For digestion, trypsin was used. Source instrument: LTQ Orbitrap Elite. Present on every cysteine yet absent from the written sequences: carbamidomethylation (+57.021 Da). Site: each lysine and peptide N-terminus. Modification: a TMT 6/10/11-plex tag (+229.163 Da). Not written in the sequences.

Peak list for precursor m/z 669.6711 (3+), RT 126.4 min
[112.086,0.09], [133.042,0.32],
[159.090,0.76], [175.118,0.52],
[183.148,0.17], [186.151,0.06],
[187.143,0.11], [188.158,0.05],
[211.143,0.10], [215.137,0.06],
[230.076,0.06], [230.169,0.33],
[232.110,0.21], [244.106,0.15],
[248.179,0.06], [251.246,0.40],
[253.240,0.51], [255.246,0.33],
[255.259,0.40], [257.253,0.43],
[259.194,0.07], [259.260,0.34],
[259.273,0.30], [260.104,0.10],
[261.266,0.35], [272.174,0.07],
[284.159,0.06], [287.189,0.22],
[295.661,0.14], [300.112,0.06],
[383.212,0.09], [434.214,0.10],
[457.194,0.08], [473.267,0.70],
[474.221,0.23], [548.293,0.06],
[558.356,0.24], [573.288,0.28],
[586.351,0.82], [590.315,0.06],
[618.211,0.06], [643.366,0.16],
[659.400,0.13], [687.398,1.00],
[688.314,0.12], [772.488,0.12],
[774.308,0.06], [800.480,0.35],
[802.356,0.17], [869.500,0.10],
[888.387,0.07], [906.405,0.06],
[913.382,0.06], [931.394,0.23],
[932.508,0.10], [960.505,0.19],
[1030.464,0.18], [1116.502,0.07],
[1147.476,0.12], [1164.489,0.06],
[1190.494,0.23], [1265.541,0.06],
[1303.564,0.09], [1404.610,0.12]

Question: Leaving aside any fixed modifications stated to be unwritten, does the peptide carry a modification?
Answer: No modifications to list.

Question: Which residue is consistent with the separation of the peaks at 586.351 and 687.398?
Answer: A residue mass of 101.048, that of threonine (T), matches the observed gap of 101.047.

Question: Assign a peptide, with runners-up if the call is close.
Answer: GWLTLCVENDVCRR
ID confidence: 99%
Other candidates: none found

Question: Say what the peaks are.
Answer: 687.40 b4; 586.35 b3; 159.09 imm W; 473.27 b2; 175.12 y1; 800.48 b5; 230.17 whole tag; 133.04 imm C(cam); 573.29 y4-NH3; 558.36 a3; 1190.49 y9-NH3; 931.39 y7-NH3; 474.22 y3-NH3; 287.19 b1; 232.11 internal-CV-CO; 960.51 b6; 1030.46 y8-NH3; 802.36 y6-NH3; 295.66 y4^2+; 659.40 a4; 688.31 y5-NH3; 772.49 a5; 187.14 internal-LT-CO; 260.10 internal-CV; 112.09 imm R-NH3; 259.19 a1; 590.32 y4; 215.14 internal-LT; 230.08 internal-ND

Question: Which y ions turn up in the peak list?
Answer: y1 and y4.

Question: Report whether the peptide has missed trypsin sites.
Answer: 1, after R13.

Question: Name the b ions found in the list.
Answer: b1, b2, b3, b4, b5 and b6.